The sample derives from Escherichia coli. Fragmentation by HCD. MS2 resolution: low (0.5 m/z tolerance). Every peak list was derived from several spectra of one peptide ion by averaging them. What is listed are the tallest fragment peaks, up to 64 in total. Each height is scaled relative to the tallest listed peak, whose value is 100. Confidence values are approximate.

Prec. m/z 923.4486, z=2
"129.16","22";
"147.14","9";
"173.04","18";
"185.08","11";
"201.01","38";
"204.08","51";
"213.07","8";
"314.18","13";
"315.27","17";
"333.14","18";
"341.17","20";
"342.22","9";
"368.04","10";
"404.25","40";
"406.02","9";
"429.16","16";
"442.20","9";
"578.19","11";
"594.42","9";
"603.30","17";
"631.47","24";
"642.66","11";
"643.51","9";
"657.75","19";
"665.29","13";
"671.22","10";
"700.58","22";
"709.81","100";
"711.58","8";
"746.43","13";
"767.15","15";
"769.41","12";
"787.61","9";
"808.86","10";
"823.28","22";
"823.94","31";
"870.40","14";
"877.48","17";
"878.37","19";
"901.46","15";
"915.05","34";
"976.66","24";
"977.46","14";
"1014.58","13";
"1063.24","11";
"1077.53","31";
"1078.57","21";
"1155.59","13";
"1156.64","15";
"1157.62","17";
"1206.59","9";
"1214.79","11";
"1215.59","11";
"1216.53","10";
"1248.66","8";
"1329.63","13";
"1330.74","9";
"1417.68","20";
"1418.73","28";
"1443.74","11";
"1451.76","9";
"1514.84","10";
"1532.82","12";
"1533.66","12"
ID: AELDPDKTVMDNLAEGK
Confidence: very high
Also possible: none found
Mods: none
Calculated mass: 1844.8826 Da
Explained intensity: 53%
Taxon: Escherichia coli
Order taken from the database: A1-E2, P5-D6
Marked peaks:
"129.16","22" (y1-H2O);
"147.14","9" (y1);
"173.04","18" (a2);
"185.08","11" (?);
"201.01","38" (b2);
"204.08","51" (y2);
"213.07","8" (?);
"314.18","13" (b3);
"315.27","17" (?);
"333.14","18" (y3);
"341.17","20" (?);
"342.22","9" (?);
"368.04","10" (?);
"404.25","40" (y4);
"406.02","9" (?);
"429.16","16" (b4);
"442.20","9" (?);
"578.19","11" (?);
"594.42","9" (?);
"603.30","17" (y11(2+));
"631.47","24" (y6);
"642.66","11" (?);
"643.51","9" (?);
"657.75","19" (?);
"665.29","13" (b12(2+));
"671.22","10" (?);
"700.58","22" (?);
"709.81","100" (y13(2+));
"711.58","8" (?);
"746.43","13" (y7);
"767.15","15" (y14(2+));
"769.41","12" (b7);
"787.61","9" (?);
"808.86","10" (?);
"823.28","22" (?);
"823.94","31" (?);
"870.40","14" (b8);
"877.48","17" (y8);
"878.37","19" (?);
"901.46","15" (?);
"915.05","34" (?);
"976.66","24" (?);
"977.46","14" (?);
"1014.58","13" (?);
"1063.24","11" (?);
"1077.53","31" (y10);
"1078.57","21" (y10 iso1);
"1155.59","13" (?);
"1156.64","15" (?);
"1157.62","17" (?);
"1206.59","9" (?);
"1214.79","11" (?);
"1215.59","11" (b11);
"1216.53","10" (b11 iso1);
"1248.66","8" (?);
"1329.63","13" (b12);
"1330.74","9" (b12 iso1);
"1417.68","20" (y13);
"1418.73","28" (?);
"1443.74","11" (?);
"1451.76","9" (?);
"1514.84","10" (?);
"1532.82","12" (y14);
"1533.66","12" (y14 iso1)